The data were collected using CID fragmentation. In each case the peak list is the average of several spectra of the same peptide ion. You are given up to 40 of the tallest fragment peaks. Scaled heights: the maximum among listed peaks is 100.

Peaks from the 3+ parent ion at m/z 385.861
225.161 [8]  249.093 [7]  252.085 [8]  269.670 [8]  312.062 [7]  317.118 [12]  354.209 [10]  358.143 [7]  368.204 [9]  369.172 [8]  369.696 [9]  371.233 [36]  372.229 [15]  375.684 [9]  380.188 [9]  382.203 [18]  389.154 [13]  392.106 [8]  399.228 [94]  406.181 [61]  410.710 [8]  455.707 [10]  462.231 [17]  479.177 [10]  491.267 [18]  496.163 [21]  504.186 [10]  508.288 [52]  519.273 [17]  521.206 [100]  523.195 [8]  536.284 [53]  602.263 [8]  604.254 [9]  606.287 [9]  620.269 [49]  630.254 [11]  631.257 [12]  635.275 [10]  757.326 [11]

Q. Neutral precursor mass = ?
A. The value is 1154.561 Da, the product of (m/z − 1.00728) and 3.

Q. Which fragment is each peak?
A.
m/z 406.18: y3 +C(+57.02)AR
m/z 521.21: y4 +D
m/z 620.27: y5 +V
m/z 757.33: y6 +H
m/z 399.23: b3 +RLE
m/z 536.28: b4 +H
m/z 455.71: b7^2+ +VDC(+57.02)
m/z 389.15: y3-NH3
m/z 504.19: y4-NH3
m/z 602.26: y5-H2O
m/z 382.20: b3-NH3
m/z 371.23: a3
m/z 508.29: a4
m/z 380.19: internal LEH

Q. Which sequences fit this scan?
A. RLEHVDC(+57.02)AR
Conf.: secure, 99%